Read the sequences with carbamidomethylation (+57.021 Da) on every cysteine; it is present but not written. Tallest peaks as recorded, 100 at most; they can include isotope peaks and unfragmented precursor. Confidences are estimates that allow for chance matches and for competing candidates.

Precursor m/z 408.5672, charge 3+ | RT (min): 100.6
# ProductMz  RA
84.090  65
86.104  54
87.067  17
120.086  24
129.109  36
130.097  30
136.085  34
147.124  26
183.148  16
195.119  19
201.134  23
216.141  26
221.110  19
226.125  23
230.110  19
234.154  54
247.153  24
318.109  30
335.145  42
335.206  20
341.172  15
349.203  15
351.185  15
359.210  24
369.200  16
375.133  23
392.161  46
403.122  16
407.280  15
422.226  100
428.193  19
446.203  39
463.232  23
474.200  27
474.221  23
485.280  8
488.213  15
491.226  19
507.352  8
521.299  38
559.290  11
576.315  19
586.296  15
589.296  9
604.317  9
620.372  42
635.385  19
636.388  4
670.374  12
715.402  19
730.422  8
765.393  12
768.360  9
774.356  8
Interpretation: NGYGVIVVSTSK - 0.90
Mods: none
Error: +19.6 ppm
Bond coverage: 6 of 11
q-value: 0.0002
From protein: Small ribosomal subunit protein uS8 (rpsH, P66621)
Neutral mass: 1222.680 Da
Stretches of unproven order: N1-Y3, S9-K12
Labelled peaks:
- 422.226: y4
- 521.299: y5
- 620.372: y6
- 335.145: b3
- 392.161: b4
- 491.226: b5
- 604.317: b6
- 216.141: y2-H2O
- 318.109: b3-NH3
- 375.133: b4-NH3
- 474.200: b5-NH3
- 586.296: b6-H2O

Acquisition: Protease: trypsin.